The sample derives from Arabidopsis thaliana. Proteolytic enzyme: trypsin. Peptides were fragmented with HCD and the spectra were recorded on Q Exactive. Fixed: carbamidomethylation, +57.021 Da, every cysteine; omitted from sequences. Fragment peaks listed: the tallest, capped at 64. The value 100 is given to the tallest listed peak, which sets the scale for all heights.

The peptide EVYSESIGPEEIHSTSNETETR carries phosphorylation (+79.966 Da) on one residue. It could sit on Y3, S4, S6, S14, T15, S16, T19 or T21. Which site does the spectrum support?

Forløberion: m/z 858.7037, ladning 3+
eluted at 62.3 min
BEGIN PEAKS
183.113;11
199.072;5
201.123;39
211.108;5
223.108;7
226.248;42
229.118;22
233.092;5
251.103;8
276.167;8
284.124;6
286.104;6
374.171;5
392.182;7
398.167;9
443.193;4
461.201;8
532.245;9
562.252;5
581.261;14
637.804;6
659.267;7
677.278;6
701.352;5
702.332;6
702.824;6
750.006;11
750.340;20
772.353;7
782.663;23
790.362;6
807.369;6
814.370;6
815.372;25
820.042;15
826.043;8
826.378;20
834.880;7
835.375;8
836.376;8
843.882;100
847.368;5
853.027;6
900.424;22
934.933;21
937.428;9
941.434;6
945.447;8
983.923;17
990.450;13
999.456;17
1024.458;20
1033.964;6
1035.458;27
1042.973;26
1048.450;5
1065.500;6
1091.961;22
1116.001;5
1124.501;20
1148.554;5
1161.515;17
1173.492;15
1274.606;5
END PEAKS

y17++ at 983.923 and y18++ at 1048.450 will fit S6 but will not fit S4. b3 at 392.182, y17++ at 983.923 and y19++ at 1091.961 can be matched with the modification on S6, but not with it on Y3. ion(s): y14++ at 815.372, y15++ at 843.882 and y16++ at 900.424 | fits: S6 | does not fit: S14. The residue carrying it is S6: EVYSES[Phospho]IGPEEIHSTSNETETR.

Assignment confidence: 99%
Matched peaks:
m/z 843.882: y15++
m/z 201.123: a2
m/z 1042.973: y19-H3PO4++
m/z 815.372: y14++
m/z 782.663: y20+++
m/z 1091.961: y19++
m/z 900.424: y16++
m/z 229.118: b2
m/z 934.933: y17-H3PO4++
m/z 1124.501: y20-H3PO4++
m/z 1024.458: y9
m/z 826.378: precursor-H3PO4+++ isotope
m/z 983.923: y17++
m/z 1161.515: y10
m/z 999.456: y18-H3PO4++
m/z 1173.492: y20++
m/z 581.261: y10++
m/z 937.428: y8
m/z 461.201: b4-H2O
m/z 826.043: precursor-H3PO4+++
m/z 836.376: y7
m/z 276.167: y2
m/z 251.103: int. YS
m/z 835.375: y15-NH3++
m/z 392.182: b3
m/z 223.108: int. YS-CO
m/z 834.880: y15-H2O++
m/z 284.124: int. GPE
m/z 853.027: precursor-NH3+++
m/z 677.278: b6-H3PO4
m/z 637.804: y11++
m/z 790.362: b7-H3PO4
m/z 374.171: b3-H2O
m/z 1274.606: y11
m/z 1048.450: y18++
m/z 211.108: b2-H2O
m/z 233.092: int. YS-H2O